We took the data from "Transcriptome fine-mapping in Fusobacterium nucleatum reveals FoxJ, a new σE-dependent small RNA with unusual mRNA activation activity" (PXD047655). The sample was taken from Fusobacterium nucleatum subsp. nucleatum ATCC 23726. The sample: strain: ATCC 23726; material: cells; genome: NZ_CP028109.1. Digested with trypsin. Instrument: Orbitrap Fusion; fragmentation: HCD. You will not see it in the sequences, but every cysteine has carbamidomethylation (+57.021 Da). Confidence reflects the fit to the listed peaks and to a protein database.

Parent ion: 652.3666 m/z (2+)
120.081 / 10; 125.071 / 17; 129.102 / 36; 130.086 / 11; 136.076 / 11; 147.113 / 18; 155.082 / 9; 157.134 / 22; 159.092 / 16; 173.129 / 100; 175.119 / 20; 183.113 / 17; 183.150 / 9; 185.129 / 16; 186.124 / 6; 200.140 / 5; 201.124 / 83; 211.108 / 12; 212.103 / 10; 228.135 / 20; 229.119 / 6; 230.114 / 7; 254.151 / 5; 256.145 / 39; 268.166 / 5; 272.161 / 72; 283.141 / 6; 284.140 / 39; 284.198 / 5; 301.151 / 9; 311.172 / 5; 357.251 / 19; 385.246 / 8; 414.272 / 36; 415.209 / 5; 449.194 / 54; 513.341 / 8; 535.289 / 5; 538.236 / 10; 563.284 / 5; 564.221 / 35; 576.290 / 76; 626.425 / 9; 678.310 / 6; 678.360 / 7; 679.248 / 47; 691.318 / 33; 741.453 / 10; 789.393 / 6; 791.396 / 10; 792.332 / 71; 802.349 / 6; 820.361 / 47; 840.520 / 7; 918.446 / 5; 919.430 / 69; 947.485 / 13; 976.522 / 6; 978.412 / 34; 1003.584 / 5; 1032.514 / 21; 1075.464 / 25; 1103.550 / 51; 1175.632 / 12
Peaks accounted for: y1-18 at 129.102, y1-17 at 130.086, immonium Y at 136.076, y1 at 147.113, b2 at 186.124, b3-18 at 283.141, b3 at 301.151, y3 at 357.251, y4 at 414.272, y5 at 513.341, a5 at 535.289, b5 at 563.284, y6 at 626.425, b6 at 678.310, y7 at 741.453, b7 at 791.396, y8 at 840.520, b9 at 947.485, y9 at 1003.584, y11 at 1175.632
Best match: KGDYVDLVGPIK
Estimated confidence: 90%
Mods: none
Molecular formula: C60H98N14O18
Error: +0.2 ppm
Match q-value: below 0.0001
Order not fixed by the main ion series: P10-I11